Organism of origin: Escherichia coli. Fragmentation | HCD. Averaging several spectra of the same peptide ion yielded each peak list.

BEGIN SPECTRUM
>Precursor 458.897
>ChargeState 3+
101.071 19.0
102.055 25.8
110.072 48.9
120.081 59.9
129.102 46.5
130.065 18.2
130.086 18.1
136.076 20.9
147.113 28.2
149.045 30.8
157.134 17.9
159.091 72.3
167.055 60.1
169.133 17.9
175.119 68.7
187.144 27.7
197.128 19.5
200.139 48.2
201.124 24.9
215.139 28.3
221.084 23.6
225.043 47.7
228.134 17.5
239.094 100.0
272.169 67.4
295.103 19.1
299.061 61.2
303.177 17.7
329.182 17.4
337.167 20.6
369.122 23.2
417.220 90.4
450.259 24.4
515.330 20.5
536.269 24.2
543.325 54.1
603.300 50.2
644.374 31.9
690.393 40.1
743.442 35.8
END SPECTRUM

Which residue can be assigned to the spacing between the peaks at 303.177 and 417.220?
The interval measures 114.043 and matches asparagine (N), residue mass 114.043.

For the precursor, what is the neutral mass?
Computed: 1373.669 Da. Method: (m/z − 1.00728) × 3.

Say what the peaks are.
[(175.119, "y1"), (303.177, "y2"), (417.220, "y3"), (603.300, "y4"), (215.139, "b2"), (329.182, "b3"), (197.128, "b2-H2O"), (187.144, "a2"), (101.071, "imm. Q"), (159.091, "imm. W")]

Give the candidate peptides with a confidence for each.
LTNIDNTWNQR
Chance of being right: 99%

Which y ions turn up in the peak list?
y1, y2, y3 and y4.

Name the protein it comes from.
Uncharacterized protein YgiM (ygiM, P0ADT8), residues 109 to 119.

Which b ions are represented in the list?
b2 and b3.

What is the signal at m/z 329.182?
The peak at m/z 329.182 is the ion b3, which here means the first 3 residues (LTN), charge 1+.